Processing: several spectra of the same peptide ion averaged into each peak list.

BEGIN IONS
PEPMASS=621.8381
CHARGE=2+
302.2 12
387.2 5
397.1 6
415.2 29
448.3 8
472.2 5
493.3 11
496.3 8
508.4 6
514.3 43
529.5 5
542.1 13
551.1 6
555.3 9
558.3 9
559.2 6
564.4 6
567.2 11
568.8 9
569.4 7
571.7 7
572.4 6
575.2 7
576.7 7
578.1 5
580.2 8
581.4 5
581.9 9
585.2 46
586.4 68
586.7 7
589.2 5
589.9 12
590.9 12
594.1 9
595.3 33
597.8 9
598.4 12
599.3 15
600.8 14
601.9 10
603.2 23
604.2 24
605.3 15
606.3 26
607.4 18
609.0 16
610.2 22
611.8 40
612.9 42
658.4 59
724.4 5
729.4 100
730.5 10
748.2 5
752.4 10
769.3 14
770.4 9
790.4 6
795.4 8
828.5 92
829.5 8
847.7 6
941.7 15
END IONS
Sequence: DGEIVAPISVSR
Reliability: 99%
Could also be: none found
Share of listed intensity explained: 47%
From protein: Ribosome quality control complex subunit 2 (mtr1, Q9USN8)
Residues: 994-1005
Taxon: Schizosaccharomyces pombe
Stretches of unproven order: G2-E3, P7-I8, S9-R12
Assigned peaks: 448.3 [y4] | 658.4 [y6] | 729.4 [y7] | 828.5 [y8] | 941.7 [y9] | 564.4 [y11^2+] | 302.2 [b3] | 415.2 [b4] | 514.3 [b5] | 585.2 [b6] | 795.4 [b8] | 397.1 [b4-H2O] | 496.3 [b5-H2O] | 567.2 [b6-H2O] | 387.2 [a4] | 612.9 [precursor-H2O^2+] | 730.5 [y7 isotope] | 829.5 [y8 isotope]

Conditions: The sample was sourced from Schizosaccharomyces pombe. The data were collected using CID fragmentation. Low-resolution MS/MS; allow 0.5 m/z on fragment masses.